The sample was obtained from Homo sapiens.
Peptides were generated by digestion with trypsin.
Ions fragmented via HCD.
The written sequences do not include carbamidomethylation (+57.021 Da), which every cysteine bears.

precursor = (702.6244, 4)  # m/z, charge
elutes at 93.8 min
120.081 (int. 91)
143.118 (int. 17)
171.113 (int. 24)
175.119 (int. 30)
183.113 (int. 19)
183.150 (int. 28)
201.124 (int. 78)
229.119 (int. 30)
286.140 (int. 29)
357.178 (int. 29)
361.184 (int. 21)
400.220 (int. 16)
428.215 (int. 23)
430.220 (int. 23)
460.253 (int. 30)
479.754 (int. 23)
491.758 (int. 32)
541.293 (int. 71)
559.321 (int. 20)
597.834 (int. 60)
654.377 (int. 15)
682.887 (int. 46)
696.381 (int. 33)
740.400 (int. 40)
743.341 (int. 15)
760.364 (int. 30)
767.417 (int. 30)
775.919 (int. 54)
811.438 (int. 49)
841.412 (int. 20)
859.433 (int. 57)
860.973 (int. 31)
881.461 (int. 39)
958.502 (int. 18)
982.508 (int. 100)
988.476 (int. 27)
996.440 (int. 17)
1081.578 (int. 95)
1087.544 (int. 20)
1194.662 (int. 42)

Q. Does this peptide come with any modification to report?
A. No modifications to list.

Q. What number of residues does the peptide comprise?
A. Length: 28 residues.

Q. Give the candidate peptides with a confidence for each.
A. EVPISNGSGFVVAADGLIVTNAHVVADR
Conf.: near certain
Other contenders: none

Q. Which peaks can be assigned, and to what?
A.
| m/z | ion |
|---|---|
| 120.081 | imm(F) |
| 143.118 | VA-CO internal |
| 171.113 | VA internal |
| 175.119 | y1 |
| 201.124 | a2 |
| 229.119 | b2 |
| 286.140 | DGL internal |
| 357.178 | VAAD internal |
| 361.184 | y3 |
| 460.253 | y4 |
| 491.758 | y9++ |
| 541.293 | y10++ |
| 559.321 | y5 |
| 597.834 | y11++ |
| 654.377 | y12++ |
| 682.887 | y13++ |
| 696.381 | y6 |
| 740.400 | y14++ |
| 767.417 | y7 |
| 775.919 | y15++ |
| 811.438 | y16++ |
| 841.412 | b9 |
| 860.973 | y17++ |
| 881.461 | y8 |
| 982.508 | y9 |
| 988.476 | b10 |
| 1081.578 | y10 |
| 1087.544 | b11 |
| 1194.662 | y11 |

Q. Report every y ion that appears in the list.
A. y1, y3, y4, y5, y6, y7, y8, y9, y10, y11, y12, y13, y14, y15, y16 and y17.

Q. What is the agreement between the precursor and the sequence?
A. That is an error of +2.5 ppm, since the calculated m/z is 702.6226.